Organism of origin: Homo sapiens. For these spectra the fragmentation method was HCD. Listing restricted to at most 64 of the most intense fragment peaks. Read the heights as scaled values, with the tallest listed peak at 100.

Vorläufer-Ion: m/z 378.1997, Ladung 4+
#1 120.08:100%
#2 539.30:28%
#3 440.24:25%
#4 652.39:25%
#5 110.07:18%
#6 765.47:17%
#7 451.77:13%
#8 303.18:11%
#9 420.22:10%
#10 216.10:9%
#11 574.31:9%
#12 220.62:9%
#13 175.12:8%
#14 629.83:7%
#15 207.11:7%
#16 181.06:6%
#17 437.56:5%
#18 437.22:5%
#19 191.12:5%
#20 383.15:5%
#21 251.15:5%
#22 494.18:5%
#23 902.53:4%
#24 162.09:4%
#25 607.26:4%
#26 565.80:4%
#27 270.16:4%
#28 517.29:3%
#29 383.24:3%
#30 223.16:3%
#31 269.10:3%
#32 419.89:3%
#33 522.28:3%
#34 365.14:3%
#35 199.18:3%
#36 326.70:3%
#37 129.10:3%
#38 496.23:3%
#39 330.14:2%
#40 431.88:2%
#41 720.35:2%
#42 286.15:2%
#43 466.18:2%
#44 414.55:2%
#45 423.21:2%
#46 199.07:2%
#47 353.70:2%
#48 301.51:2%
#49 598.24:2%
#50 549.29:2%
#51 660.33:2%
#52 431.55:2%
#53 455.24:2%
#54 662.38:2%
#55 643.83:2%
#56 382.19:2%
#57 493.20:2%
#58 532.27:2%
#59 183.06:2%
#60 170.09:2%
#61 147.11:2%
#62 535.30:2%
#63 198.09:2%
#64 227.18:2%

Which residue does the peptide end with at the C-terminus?
Arginine, written R.

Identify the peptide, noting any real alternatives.
1) FSQNMHLIVHQR, 99%

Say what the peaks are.
175.12	y1
303.18	y2
440.24	y3
220.62	y3^2
539.30	y4
270.16	y4^2
652.39	y5
326.70	y5^2
765.47	y6
383.24	y6^2
902.53	y7
451.77	y7^2
301.51	y7^3
517.29	y8^2
574.31	y9^2
286.15	y2-NH3
423.21	y3-NH3
522.28	y4-NH3
565.80	y9-NH3^2
629.83	y10-NH3^2
207.11	a2
198.09	int. SQ-H2O
199.18	int. LI-CO
216.10	int. SQ
223.16	int. HL-CO
227.18	int. LI
251.15	int. HL
269.10	int. MH
330.14	int. SQN
382.19	int. MHL
383.15	int. NMH
496.23	int. NMHL
110.07	immonium H
120.08	immonium F